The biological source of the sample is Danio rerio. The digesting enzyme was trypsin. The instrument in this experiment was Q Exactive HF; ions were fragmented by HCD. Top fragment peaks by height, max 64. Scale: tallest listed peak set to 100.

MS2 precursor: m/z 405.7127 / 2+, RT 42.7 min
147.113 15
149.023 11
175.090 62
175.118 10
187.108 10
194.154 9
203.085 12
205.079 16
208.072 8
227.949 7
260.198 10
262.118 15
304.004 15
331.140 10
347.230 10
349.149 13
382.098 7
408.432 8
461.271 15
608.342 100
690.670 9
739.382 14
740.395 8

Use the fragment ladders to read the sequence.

The precursor at m/z 405.7127 with charge 2+ has a neutral mass of 809.411 Da.

Reading the y ions from the C-terminus, with water plus a proton (19.018) as the start:
y1 147.113: +128.095 = K
y2 260.198: +113.085 = L/I
y3 347.230: +87.032 = S
y4 461.271: +114.041 = N
y5 608.342: +147.071 = F
y6 739.382: +131.040 = M
How far from the last y ion to MH+? 71.04 = A

Sequence matched: AMFNSLK (theoretical mass 809.411 Da). The masses do not tell L from I, so that choice is not read from the ladders.

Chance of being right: 0.99
Explained peaks: y5 (608.34), a2 (175.09), int FN (262.12), y1 (147.11), y4 (461.27), y6 (739.38), int FNS (349.15), b2 (203.09), int FNS-H2O (331.14), y3 (347.23), y2 (260.20)